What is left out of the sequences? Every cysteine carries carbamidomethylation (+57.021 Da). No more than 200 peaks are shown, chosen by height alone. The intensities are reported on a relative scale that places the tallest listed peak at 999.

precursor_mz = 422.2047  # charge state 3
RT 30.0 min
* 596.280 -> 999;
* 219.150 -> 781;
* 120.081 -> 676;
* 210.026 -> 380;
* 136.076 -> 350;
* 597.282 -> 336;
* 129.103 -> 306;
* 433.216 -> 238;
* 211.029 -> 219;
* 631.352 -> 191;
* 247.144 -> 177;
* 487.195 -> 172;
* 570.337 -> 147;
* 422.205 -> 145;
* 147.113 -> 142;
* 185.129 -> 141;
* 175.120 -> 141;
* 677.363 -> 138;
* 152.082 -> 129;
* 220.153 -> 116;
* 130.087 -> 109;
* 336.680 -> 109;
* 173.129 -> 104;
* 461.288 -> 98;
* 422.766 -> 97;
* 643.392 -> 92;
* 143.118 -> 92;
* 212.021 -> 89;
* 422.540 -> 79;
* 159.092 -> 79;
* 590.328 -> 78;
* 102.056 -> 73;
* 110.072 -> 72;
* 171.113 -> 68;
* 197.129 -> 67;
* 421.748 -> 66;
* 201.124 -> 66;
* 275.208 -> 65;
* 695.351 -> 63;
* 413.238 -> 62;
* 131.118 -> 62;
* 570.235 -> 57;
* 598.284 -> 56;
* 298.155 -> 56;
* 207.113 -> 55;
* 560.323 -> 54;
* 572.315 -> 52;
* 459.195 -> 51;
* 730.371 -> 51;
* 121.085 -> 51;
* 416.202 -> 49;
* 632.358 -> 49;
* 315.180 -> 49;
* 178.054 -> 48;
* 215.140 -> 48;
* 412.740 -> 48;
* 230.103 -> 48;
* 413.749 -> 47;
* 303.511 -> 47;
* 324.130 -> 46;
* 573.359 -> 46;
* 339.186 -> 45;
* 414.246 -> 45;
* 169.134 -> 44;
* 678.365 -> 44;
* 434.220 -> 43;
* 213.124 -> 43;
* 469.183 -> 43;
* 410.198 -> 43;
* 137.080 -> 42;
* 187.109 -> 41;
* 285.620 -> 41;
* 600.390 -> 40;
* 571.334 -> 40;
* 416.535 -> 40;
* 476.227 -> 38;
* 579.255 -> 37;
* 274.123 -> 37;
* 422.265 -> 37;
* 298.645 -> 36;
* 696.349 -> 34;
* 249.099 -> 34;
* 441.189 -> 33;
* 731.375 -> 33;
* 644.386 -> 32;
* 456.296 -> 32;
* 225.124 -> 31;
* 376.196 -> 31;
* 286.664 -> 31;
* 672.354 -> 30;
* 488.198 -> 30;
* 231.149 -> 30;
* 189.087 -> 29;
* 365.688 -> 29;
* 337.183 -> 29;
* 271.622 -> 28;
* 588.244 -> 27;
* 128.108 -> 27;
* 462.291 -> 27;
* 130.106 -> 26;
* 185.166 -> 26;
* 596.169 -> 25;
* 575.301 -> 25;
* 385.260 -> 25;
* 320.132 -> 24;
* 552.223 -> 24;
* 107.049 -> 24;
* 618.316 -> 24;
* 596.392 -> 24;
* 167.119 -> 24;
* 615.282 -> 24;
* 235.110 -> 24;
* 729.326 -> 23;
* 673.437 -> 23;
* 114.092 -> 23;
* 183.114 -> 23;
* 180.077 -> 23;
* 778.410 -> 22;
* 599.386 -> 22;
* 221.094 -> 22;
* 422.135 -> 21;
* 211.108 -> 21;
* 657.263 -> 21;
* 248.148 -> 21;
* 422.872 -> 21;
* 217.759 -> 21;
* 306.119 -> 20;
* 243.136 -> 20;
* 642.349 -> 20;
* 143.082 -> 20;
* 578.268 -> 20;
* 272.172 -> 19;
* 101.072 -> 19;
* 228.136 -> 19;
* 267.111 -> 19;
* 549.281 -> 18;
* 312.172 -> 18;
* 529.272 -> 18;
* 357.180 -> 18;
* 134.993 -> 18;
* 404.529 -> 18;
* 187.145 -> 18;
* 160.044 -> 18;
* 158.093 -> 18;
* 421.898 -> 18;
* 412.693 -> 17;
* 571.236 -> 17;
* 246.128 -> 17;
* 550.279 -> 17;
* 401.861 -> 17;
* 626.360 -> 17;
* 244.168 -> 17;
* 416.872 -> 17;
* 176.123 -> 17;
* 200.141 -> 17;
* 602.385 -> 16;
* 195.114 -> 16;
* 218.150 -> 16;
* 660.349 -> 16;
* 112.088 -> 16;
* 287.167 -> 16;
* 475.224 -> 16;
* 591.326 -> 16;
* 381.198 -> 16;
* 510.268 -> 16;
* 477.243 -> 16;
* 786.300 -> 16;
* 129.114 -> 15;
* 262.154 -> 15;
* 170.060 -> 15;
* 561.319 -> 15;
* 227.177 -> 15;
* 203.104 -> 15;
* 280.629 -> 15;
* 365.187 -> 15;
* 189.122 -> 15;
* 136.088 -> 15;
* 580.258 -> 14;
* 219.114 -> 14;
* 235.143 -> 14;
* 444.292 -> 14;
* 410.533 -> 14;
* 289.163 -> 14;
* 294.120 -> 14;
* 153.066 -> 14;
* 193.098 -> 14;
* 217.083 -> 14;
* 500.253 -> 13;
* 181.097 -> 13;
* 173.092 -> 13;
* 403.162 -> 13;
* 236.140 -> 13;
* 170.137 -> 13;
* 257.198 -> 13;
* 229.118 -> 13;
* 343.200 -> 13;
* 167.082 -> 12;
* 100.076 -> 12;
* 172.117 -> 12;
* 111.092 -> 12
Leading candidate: [Acetyl]-HSGYTSEWKK, fairly high
Modifications: acetylation on the N-terminus | Mass error: +3.1 ppm | Bonds covered: 9 of 9 | Observed mass: 1263.592 Da
Peak assignments: 147.113 y1, 275.208 y2, 461.288 y3, 231.149 y3^2, 590.328 y4, 677.363 y5, 339.186 y5^2, 778.410 y6, 180.077 b1, 267.111 b2, 324.130 b3, 487.195 b4, 588.244 b5, 129.103 y1-H2O, 130.087 y1-NH3, 257.198 y2-H2O, 572.315 y4-H2O, 286.664 y4-H2O^2, 381.198 y6-NH3^2, 249.099 b2-H2O, 306.119 b3-H2O, 469.183 b4-H2O, 570.235 b5-H2O, 285.620 b5-H2O^2, 657.263 b6-H2O, 786.300 b7-H2O, 152.082 a1, 416.202 precursor-H2O^3, 422.205 precursor^3, 403.162 internal SEW, 102.056 imm. E, 110.072 imm. H, 136.076 imm. Y, 159.092 imm. W, 130.106 y1-H2O+i, 137.080 imm. Y+i, 287.167 y4-H2O^2+i, 416.535 precursor-H2O^3+i, 416.872 precursor-H2O^3+2i, 422.540 precursor^3+i, 422.872 precursor^3+2i, 462.291 y3+i, 488.198 b4+i, 571.236 b5-H2O+i, 591.326 y4+i, 678.365 y5+i

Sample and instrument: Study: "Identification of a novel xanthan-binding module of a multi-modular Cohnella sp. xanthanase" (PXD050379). This sample is of Cohnella sp. origin. Sample conditions: strain: 56 VKM B-36720; genome: JAZDQE000000000; material: culture supernatant (secretome); extract: in-gel tryptic digest. Protease used: trypsin. The instrument was Q Exactive HF, and the fragmentation method was HCD.